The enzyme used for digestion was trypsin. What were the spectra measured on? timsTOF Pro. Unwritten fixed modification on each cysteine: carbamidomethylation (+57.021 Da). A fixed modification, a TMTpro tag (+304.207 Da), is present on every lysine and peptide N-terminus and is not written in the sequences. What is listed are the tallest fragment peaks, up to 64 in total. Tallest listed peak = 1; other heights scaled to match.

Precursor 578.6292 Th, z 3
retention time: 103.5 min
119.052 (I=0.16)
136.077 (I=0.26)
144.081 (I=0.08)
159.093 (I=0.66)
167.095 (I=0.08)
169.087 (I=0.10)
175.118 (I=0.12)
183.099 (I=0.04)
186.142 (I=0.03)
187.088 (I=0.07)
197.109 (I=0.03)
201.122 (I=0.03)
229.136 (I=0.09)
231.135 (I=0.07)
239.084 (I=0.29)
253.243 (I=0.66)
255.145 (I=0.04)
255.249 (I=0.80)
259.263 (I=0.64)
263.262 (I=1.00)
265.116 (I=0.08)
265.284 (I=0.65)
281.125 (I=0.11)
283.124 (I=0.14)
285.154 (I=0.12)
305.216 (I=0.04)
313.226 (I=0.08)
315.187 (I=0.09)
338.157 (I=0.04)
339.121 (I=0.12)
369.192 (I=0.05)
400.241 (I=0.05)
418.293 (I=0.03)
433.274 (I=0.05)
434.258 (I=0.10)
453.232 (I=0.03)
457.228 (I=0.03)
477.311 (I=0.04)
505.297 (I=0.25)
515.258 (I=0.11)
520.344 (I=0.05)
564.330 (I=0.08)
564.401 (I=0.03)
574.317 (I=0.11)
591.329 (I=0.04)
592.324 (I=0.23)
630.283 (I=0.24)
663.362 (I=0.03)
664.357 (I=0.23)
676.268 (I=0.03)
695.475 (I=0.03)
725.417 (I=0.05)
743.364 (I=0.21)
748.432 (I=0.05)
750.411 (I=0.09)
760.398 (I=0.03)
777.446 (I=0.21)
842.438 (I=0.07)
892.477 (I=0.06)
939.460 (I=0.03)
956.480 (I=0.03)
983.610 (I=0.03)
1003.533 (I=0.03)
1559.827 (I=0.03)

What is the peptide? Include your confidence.
* EASWNVLDDQPR	very strong

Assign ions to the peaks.
imm W = 159.093 | y1 = 175.118 | y2-NH3 = 255.145 | cleaved tag = 305.216 | b1 = 434.258 | b2 = 505.297 | y4 = 515.258 | a3 = 564.330 | b3-H2O = 574.317 | b3 = 592.324 | y5 = 630.283 | y6 = 743.364 | b4-H2O = 760.398 | y7 = 842.438 | y8-NH3 = 939.460 | y8 = 956.480

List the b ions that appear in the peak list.
b1, b2 and b3.